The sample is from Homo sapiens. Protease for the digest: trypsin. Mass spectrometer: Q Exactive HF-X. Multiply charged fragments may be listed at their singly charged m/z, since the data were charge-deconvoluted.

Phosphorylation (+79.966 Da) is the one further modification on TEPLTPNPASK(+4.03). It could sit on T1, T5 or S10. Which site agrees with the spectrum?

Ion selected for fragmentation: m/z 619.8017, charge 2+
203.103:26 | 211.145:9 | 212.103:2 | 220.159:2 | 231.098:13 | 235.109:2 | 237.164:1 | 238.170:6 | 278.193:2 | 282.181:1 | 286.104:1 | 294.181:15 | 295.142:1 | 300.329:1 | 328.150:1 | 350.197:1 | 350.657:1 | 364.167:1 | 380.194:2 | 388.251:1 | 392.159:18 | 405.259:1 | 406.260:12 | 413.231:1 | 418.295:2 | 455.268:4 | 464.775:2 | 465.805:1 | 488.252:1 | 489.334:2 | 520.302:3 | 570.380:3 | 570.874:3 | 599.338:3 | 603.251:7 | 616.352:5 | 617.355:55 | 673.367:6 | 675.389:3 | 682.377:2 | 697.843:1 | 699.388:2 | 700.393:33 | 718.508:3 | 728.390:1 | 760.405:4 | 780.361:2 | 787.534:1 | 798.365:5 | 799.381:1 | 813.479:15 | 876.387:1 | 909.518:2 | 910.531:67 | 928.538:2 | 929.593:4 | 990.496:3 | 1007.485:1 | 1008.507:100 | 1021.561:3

A fit to b2 at 231.098, y7 at 798.365 and y9 at 1008.507 is obtained with T5 and not with T1. T5 accounts for y2 at 238.170, y4 at 406.260 and y6 at 617.355, which S10 cannot do. Modification site T5, peptide TEPLT(+79.97)PNPASK(+4.03).

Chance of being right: 99%
Explained peaks:
203.103 → a2
211.145 → PL internal
212.103 → PN internal
220.159 → y2-H2O
231.098 → b2
238.170 → y2
328.150 → b3
380.194 → PNPA internal
388.251 → y4-H2O
392.159 → PLT(+79.97) internal
406.260 → y4
520.302 → y5
603.251 → PLT(+79.97)PN internal
617.355 → y6
700.393 → y7-H3PO4
780.361 → y7-H2O
798.365 → y7
813.479 → y8-H3PO4
910.531 → y9-H3PO4
990.496 → b10-H3PO4
1008.507 → y9